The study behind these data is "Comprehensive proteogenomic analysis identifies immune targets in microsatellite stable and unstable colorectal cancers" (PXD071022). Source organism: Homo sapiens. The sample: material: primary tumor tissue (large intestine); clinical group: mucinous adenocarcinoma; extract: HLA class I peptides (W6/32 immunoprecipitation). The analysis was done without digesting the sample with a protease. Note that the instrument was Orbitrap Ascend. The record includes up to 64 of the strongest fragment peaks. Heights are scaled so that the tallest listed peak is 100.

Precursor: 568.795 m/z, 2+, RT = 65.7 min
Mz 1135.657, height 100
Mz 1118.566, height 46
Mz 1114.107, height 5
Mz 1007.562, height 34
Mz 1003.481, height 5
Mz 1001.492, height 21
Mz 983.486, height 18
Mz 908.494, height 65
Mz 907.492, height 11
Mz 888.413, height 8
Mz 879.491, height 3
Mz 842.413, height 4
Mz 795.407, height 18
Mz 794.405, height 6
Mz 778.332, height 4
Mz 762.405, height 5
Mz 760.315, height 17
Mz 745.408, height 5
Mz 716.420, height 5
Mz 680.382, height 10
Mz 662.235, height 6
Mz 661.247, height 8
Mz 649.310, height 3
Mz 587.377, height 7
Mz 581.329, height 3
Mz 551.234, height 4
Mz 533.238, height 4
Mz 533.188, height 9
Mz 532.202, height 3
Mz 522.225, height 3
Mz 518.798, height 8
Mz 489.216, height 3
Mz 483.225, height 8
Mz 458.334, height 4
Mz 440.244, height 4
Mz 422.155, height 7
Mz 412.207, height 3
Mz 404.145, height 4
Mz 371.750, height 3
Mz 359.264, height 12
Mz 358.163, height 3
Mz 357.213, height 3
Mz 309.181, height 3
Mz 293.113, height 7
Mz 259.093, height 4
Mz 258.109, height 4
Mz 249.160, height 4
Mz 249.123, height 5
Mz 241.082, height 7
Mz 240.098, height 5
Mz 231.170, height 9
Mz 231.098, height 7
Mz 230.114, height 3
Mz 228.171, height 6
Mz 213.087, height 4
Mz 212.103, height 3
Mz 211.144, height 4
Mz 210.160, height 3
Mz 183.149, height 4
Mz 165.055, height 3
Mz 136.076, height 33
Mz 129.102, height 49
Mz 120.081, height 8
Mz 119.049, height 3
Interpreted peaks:
Y immonium	136.076
b8-H2O	1001.492
b6-H2O	760.315
y3	359.264
b4-NH3	533.188
y2	231.170
b7-H2O	888.413
b5-H2O	661.247
b2-NH3	241.082
internal-EYE	422.155
y5	587.377
b5-NH3	662.235
y6	716.420
b2-H2O	240.098
b2	258.109
b3-NH3	404.145
b6	778.332
y4	458.334
y7++	440.244
y7	879.491
internal-EVK	357.213
a2	230.114
internal-EEV	358.163
b4-H2O	532.202
Top candidate: QEYEEVKLV
Est. probability: 99%
Modifications: none; Chemical formula: C51H81N11O18; Source protein: Structural maintenance of chromosomes protein 5 (SMC5, Q8IY18); Species: Homo sapiens; Order taken from the database: Q1-E2, L8-V9